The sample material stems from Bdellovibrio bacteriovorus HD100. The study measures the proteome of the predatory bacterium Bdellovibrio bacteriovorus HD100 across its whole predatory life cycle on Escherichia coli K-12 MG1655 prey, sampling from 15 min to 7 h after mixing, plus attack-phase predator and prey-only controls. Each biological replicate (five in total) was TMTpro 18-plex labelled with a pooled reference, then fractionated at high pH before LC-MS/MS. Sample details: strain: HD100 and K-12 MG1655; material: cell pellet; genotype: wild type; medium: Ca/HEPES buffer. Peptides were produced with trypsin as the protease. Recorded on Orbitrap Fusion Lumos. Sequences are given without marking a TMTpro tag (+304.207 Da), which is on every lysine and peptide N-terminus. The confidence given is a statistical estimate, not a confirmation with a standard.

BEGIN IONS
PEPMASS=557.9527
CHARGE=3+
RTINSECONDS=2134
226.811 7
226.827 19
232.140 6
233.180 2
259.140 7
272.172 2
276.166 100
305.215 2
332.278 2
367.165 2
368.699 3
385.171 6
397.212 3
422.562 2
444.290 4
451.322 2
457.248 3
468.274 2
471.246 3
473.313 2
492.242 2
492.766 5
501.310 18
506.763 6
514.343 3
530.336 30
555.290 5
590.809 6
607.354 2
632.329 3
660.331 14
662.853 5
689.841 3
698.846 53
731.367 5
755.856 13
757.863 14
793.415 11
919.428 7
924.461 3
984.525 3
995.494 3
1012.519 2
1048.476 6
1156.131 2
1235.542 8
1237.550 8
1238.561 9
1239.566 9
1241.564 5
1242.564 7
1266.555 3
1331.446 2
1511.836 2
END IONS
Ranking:
#1 YREGMAPATDTR (99%)
Formula: C64[13C]7H115N19[15N]2O23S; Calculated monoisotopic mass: 1670.8371 Da; Precursor error: -0.5 ppm; From protein: DOMON-like domain-containing protein (Bd2499, Q6MKA7); Neutral mass: 1670.836 Da
Fragment matches:
259.14	y2-NH3
276.17	y2
305.22	intact tag
368.70	b3-NH3(2+)
385.17	PATD internal
397.21	b4-NH3(2+)
468.27	b1
471.25	b5(2+)
492.24	y4
506.76	b6(2+)
555.29	b7(2+)
590.81	b8(2+)
607.35	b2-NH3
632.33	b9-H2O(2+)
660.33	y6
689.84	b10-H2O(2+)
698.85	b10(2+)
731.37	y7
793.42	b4-NH3
919.43	y9
924.46	b5-NH3
984.53	a6
995.49	b6-NH3
1012.52	b6
1048.48	y10